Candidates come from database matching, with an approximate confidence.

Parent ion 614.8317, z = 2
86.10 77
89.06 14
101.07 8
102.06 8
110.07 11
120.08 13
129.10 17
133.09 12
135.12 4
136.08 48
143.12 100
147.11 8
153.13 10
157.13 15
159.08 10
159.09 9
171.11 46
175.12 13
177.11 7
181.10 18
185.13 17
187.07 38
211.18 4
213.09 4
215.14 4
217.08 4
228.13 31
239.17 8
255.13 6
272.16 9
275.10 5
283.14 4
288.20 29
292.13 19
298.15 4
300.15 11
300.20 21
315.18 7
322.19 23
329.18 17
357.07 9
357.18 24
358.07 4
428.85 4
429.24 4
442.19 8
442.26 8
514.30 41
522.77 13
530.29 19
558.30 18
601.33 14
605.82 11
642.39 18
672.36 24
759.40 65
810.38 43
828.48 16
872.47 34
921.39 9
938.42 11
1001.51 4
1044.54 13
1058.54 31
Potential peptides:
- GLGEISAATEFK[+6.0201] (confidence 99%)
Elemental formula: C48[13C]6H87N13O19
Precursor error: +3.7 ppm
Bonds covered: 10 of 11
Neutral mass: 1227.649 Da
Order not shown by the fragments: G1-L2
Peak labels:
m/z 143.12: a2
m/z 86.10: L/I immonium
m/z 759.40: y7
m/z 171.11: b2
m/z 187.07: internal GE
m/z 872.47: y8
m/z 228.13: b3
m/z 1058.54: y10
m/z 672.36: y6
m/z 357.18: b4
m/z 300.20: y2
m/z 530.29: y4
m/z 329.18: a4
m/z 601.33: y5
m/z 120.08: F immonium
m/z 300.15: internal LGE
m/z 605.82: parent-H2O(2+)
m/z 159.08: internal SA
m/z 153.13: y1
m/z 272.16: internal ISA
m/z 102.06: E immonium
m/z 429.24: y3
m/z 1001.51: y9
m/z 135.12: y1-H2O

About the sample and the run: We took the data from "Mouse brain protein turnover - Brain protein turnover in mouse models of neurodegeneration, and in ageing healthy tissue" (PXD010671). Sample: Mus musculus. Sample conditions: medium: heavy lysine (13C6-lysine) diet. The proteins had been digested by trypsin. The peptide ions were fragmented by HCD; the mass spectrometer was Q Exactive.